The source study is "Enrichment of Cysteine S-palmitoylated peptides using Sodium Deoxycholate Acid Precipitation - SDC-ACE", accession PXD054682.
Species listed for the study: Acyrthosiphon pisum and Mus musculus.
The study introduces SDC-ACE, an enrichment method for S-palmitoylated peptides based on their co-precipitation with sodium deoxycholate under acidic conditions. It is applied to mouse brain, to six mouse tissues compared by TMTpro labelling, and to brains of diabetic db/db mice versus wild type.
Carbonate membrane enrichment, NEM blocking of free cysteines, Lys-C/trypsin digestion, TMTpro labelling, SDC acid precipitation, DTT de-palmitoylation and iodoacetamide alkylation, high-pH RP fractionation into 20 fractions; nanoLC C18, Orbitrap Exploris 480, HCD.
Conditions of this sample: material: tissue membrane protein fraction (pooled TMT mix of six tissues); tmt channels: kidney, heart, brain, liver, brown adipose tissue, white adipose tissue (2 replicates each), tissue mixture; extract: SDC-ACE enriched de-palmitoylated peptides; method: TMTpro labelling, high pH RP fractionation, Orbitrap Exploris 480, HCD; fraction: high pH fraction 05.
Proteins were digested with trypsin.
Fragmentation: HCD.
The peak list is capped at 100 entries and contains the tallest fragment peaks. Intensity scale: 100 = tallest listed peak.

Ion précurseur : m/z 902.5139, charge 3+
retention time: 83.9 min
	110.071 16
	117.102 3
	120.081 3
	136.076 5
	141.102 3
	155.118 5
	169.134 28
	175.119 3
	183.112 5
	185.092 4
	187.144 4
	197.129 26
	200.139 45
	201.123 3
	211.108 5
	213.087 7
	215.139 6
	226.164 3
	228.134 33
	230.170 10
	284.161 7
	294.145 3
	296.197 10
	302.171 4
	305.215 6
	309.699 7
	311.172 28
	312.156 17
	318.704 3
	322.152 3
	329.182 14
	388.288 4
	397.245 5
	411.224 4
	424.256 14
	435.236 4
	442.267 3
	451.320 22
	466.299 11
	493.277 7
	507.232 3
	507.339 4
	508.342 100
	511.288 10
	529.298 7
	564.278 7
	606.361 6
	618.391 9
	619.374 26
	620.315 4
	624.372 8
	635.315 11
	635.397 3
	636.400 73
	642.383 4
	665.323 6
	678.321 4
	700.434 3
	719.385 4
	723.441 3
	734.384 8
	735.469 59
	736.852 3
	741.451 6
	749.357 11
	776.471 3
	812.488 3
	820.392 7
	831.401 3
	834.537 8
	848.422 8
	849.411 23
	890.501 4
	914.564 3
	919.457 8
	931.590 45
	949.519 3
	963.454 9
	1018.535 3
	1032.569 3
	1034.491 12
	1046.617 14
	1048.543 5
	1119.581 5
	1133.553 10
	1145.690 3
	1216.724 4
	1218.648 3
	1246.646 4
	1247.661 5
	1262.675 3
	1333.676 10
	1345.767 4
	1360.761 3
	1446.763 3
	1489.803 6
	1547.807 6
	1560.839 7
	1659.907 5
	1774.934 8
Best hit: NITLSLVANPSHLEAVDPVVQGK(tmtpro) - 99%
Modified residues: a TMTpro tag on K23
Formula: C114[13C]7H202N30[15N]2O37
Error: +4.2 ppm
Matched intensity: 75%
Bond coverage: 18 of 22
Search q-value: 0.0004
Protein match: 2-oxoglutarate dehydrogenase-like, mitochondrial (Ogdhl, E9Q7L0)
Location: 371-393
Protein's organism: Mus musculus
Measured neutral mass: 2704.520 Da
Fragment ions:
110.071 → imm(H)
169.134 → internal PV-CO
183.112 → internal LS-H2O
185.092 → internal PS
187.144 → internal IT-CO
197.129 → internal PV
200.139 → a2
201.123 → internal LS
211.108 → b2-NH3
213.087 → internal DP
215.139 → internal IT
226.164 → y1++
228.134 → b2
284.161 → internal TLS-H2O
296.197 → internal PVV
302.171 → internal TLS
305.215 → intact tag
311.172 → b3-H2O
312.156 → b3-NH3
318.704 → y3++
322.152 → internal PSH
329.182 → b3
411.224 → internal VDPV
424.256 → b4-H2O
435.236 → internal PSHL
442.267 → b4
451.320 → y1
466.299 → y6++
508.342 → y2
511.288 → b5-H2O
529.298 → b5
564.278 → internal PSHLE
618.391 → y3-H2O
619.374 → y3-NH3
624.372 → b6-H2O
635.315 → internal PSHLEA
636.400 → y3
642.383 → b6
723.441 → b7-H2O
735.469 → y4
741.451 → b7
812.488 → b8
834.537 → y5
890.501 → y14++
914.564 → y6-NH3
931.590 → y6
1032.569 → y17++
1046.617 → y7
1145.690 → y8
1216.724 → y9
1345.767 → y10
1360.761 → b13
1489.803 → b14
1560.839 → b15
1659.907 → b16
1774.934 → b17